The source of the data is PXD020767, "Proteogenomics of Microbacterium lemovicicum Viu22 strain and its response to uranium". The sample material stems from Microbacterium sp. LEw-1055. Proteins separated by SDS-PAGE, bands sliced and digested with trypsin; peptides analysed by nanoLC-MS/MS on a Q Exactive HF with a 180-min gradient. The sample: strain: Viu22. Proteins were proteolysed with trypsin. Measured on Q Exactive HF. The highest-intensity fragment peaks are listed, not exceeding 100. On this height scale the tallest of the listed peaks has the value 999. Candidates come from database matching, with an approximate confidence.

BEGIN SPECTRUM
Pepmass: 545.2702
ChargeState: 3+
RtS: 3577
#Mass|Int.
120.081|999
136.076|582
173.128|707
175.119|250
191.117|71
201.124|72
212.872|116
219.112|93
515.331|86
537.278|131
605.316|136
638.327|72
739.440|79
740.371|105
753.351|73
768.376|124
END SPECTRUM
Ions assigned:
175.119 y1 +R
537.278 y5
638.327 y6 +T
753.351 y7 +D
768.376 b6
740.371 a6
136.076 immonium Y
Assignment: RLDYGYLDTGAAYR
Reliability: strong
Elemental formula: C73H108N20O23 | Mass error: -0.5 ppm | Backbone bonds with an ion: 5 of 13 | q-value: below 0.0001